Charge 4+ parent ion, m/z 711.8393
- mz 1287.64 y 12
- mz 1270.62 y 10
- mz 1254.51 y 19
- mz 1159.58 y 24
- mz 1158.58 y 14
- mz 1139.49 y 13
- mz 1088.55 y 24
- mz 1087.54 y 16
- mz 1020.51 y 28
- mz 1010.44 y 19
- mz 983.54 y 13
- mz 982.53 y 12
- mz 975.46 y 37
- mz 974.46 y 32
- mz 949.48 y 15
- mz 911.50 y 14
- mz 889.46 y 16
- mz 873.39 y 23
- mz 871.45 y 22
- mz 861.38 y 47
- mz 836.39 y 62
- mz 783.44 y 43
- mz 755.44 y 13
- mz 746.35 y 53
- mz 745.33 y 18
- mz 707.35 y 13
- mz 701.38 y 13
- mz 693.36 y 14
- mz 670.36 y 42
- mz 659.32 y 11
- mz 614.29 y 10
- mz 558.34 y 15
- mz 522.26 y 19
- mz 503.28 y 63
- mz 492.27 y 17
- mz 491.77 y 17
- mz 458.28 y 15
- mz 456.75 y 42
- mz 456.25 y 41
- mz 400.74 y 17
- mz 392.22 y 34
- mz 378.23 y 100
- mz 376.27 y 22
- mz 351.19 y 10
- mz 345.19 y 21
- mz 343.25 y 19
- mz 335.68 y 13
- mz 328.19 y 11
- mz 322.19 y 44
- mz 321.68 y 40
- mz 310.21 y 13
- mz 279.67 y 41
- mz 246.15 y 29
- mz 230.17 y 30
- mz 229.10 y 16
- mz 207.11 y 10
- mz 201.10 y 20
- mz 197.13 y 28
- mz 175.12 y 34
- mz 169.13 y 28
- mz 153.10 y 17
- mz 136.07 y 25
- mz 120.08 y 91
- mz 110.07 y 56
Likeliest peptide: [TMT6plex]-LC[Carbamidomethyl]PTTSFLVDNLDEHQMYEFR
Match probability: 99%
Alternative assignments: none found
PTMs: a TMT 6/10/11-plex tag on the N-terminus and carbamidomethylation on C2; Chemical formula: C123[13C]4H191N30[15N]O39S2; Calculated monoisotopic mass: 2843.3461 Da; Backbone bonds with an ion: 12 of 20; Stretches of unproven order: P3-T4, T5-S6, F7-L12, Y18-E19
Matched peaks: Imm-H = 110.07 | Imm-F = 120.08 | Imm-Y = 136.07 | y1+ = 175.12 | tag ion = 230.17 | y2+ = 322.19 | b1+ = 343.25 | b2+ = 503.28 | y4+ = 614.29 | b4+ = 701.38 | y5+ = 745.33 | b6-H2O+ = 871.45 | y6+ = 873.39 | b6+ = 889.46 | y7+ = 1010.44 | y8+ = 1139.49 | y9+ = 1254.51

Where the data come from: Digestion enzyme: trypsin. Note that fragmentation was by HCD.